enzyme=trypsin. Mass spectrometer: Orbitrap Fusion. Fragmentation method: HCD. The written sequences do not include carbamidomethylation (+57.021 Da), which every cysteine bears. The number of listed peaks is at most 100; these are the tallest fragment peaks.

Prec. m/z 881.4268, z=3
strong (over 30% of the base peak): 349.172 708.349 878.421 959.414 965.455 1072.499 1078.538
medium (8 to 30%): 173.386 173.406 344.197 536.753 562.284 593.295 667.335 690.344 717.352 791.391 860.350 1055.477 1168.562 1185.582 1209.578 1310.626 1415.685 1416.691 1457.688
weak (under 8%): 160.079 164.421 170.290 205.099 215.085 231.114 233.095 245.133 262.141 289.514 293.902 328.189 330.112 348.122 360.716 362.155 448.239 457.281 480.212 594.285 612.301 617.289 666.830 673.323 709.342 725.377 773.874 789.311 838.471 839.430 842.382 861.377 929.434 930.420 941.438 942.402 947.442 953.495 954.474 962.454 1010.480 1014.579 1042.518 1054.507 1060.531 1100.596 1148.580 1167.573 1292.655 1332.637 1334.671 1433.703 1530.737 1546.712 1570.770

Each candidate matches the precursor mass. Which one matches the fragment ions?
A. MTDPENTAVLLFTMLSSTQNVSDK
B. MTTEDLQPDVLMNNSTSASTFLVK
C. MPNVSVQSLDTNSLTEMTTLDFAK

Candidate A, MTDPENTAVLLFTMLSSTQNVSDK.

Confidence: firm
Identified fragments: 205.099 [a2+]; 215.085 [b2-H2O+]; 233.095 [b2+]; 245.133 [internal-ML]; 262.141 [y2+]; 330.112 [b3-H2O+]; 348.122 [b3+]; 349.172 [y3+]; 448.239 [y4+]; 562.284 [y5+]; 612.301 [internal-PENTAV]; 690.344 [y6+]; 789.311 [b7+]; 791.391 [y7+]; 860.350 [b8+]; 878.421 [y8+]; 947.442 [y9-H2O+]; 959.414 [b9+]; 965.455 [y9+]; 1055.477 [b10-NH3+]; 1060.531 [y10-H2O+]; 1072.499 [b10+]; 1078.538 [y10+]; 1167.573 [b11-H2O+]; 1168.562 [b11-NH3+]; 1185.582 [b11+]; 1209.578 [y11+]; 1310.626 [y12+]; 1415.685 [b13-H2O+]; 1416.691 [b13-H2O+ iso1]; 1433.703 [b13+]; 1457.688 [y13+]; 1570.770 [y14+]